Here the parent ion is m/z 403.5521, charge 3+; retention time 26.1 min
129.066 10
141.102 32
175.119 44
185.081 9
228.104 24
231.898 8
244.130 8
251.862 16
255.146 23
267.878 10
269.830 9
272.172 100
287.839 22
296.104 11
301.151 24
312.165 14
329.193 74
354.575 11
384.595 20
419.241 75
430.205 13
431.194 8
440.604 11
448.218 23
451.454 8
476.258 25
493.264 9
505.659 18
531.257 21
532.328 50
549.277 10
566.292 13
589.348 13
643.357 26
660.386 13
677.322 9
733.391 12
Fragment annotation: y2 = 272.172 | y3 = 419.241 | y4 = 532.328 | y1 = 175.119 | y5-17 = 643.357 | b2 = 301.151 | b3 = 448.218 | y2-17 = 255.146 | b4-18 = 531.257 | b3-18 = 430.205 | y5 = 660.386 | b4 = 549.277 | b5 = 677.322 | b3-17 = 431.194
Best hit: (+57.02)-KDFTQLFPR
How sure: favoured, 65%
Alternatives: anything else (outside chance, 35%)
Neutral mass: 1207.634 Da

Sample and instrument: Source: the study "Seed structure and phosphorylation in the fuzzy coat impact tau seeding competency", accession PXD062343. Organism: Homo sapiens. Conditions of this sample: treatment: GSK3 beta + SAPK4 (MAPK13) + CK1 delta kinases. Cleaved with trypsin. Spectra were recorded on Orbitrap Exploris 480 using HCD fragmentation.